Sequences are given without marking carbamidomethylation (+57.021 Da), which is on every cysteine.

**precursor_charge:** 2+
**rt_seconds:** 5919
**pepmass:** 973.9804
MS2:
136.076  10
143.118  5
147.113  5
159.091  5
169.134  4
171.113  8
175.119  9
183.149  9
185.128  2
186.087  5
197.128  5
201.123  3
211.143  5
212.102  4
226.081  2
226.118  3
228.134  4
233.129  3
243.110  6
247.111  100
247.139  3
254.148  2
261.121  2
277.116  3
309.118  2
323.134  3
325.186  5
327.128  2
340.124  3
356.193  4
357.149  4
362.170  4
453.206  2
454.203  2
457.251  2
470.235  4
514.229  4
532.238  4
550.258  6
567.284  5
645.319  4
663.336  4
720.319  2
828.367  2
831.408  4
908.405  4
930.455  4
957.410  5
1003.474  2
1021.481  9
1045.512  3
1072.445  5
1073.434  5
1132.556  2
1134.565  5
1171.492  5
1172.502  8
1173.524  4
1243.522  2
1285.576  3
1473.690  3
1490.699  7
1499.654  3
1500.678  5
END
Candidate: DDKPYTSTILGGQNPLPM (highly likely, 85%)
PTMs: none
Molecular formula: C85H135N21O29S
Calculated monoisotopic mass: 1945.9455 Da
Share of listed intensity explained: 60%
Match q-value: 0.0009
Neutral mass: 1945.946 Da
Termini: one end was not made by the enzyme
Peak annotations:
* 247.111 = y2
* 457.251 = y4
* 720.319 = b6
* 908.405 = b8
* 1021.481 = b9
* 1134.565 = b10
* 1490.699 = b14
* 1003.474 = b9-H2O
* 1473.690 = b14-NH3
* 143.118 = int LG-CO
* 171.113 = int LG
* 183.149 = int PL-CO
* 186.087 = int GQ
* 211.143 = int PL
* 212.102 = int NP
* 228.134 = int LGG
* 233.129 = int PY-CO
* 243.110 = int QN
* 261.121 = int PY
* 325.186 = int NPL
* 356.193 = int LGGQ
* 357.149 = int GGQN
* 362.170 = int PYT
* 663.336 = int PYTSTI
* 136.076 = imm Y

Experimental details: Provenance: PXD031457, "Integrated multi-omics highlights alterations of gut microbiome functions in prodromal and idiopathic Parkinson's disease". Experimental condition: organism: human gut metagenome; material: feces. The protease used was trypsin. MS instrument: Q Exactive HF.